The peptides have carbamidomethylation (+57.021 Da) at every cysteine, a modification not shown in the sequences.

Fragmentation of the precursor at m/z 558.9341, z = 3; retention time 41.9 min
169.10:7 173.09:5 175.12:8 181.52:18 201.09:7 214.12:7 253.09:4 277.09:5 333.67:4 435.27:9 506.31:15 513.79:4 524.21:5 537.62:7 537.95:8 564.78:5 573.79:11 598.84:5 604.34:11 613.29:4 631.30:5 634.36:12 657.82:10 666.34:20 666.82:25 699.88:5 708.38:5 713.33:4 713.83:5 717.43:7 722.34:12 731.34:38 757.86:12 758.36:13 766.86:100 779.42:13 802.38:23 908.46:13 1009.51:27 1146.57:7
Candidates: {"AAAEADHTELCAFLR": "99%"}
Chemical formula: C71H111N21O24S; Calculated mass: 1673.7832 Da; Share of listed intensity explained: 78%; Protein: Uncharacterized protein (CHLRE_05g243801v5, A0A2K3DSB2); Organism: Chlamydomonas reinhardtii; Residues the ladder does not order: F13-L14
Labelled peaks: 766.86: y13++ | 731.34: y12++ | 1009.51: y8 | 666.82: y11++ | 802.38: y14++ | 666.34: y5 | 506.31: y4 | 779.42: y6 | 758.36: y13-H2O++ isotope | 908.46: y7 | 757.86: y13-H2O++ | 722.34: y12-H2O++ | 573.79: y9++ | 657.82: y11-H2O++ | 435.27: y3 | 175.12: y1 | 214.12: b3 | 201.09: internal AE | 1146.57: y9 | 564.78: y9-H2O++ | 173.09: internal AE-CO | 631.30: y10++ | 253.09: internal DH | 333.67: y5++

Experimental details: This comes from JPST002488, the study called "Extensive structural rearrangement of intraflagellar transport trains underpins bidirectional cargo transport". This sample is of Chlamydomonas reinhardtii origin. The sample: strain: CC-4422 (dhc1b-3, mt+); genotype: dhc1b-3 temperature-sensitive dynein-2 heavy chain mutant; material: cilia; treatment: 34 °C for 10 hours, in situ DSSO cross-linking; medium: Tris-acetate-phosphate (TAP); extract: DSSO cross-linked peptides, size exclusion chromatography fraction; fraction: SEC C4. Peptides were generated by digestion with trypsin. MS instrument: Orbitrap Eclipse.